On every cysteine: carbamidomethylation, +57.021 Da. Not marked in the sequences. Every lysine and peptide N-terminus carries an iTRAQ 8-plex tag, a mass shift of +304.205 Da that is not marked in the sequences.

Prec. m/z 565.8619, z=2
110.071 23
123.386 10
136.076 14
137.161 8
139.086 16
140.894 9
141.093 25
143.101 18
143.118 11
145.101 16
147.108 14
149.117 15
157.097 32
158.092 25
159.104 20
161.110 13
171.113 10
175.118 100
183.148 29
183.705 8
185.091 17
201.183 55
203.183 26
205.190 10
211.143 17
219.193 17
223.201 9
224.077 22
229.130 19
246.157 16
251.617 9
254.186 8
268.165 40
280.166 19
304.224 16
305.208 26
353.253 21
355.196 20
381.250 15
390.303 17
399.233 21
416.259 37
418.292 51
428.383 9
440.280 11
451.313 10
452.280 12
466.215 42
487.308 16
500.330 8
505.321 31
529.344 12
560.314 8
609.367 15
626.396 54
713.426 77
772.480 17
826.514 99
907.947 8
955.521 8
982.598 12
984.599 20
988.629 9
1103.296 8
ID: ISPIGLAR
Certainty: 0.99
Mods: only the fixed ones | Precursor error: -3.0 ppm | Explained intensity: 44% | Backbone bonds with an ion: 7 of 7
Fragment assignments: 175.118 y1 | 713.426 y7 | 626.396 y6 | 418.292 b1 | 268.165 int(PIG) | 416.259 y4 | 505.321 b2 | 305.208 intact tag | 158.092 y1-NH3 | 399.233 y4-NH3 | 355.196 int(SPIG) | 229.130 y2-NH3 | 772.480 b5 | 390.303 a1 | 487.308 b2-H2O | 246.157 y2 | 381.250 int(PIGL) | 609.367 y6-NH3 | 452.280 int(PIGLA) | 529.344 y5

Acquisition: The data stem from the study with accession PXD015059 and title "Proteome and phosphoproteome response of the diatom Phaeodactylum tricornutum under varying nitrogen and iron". Taxon: Phaeodactylum tricornutum. Measurements were performed with LTQ Orbitrap Velos as the instrument.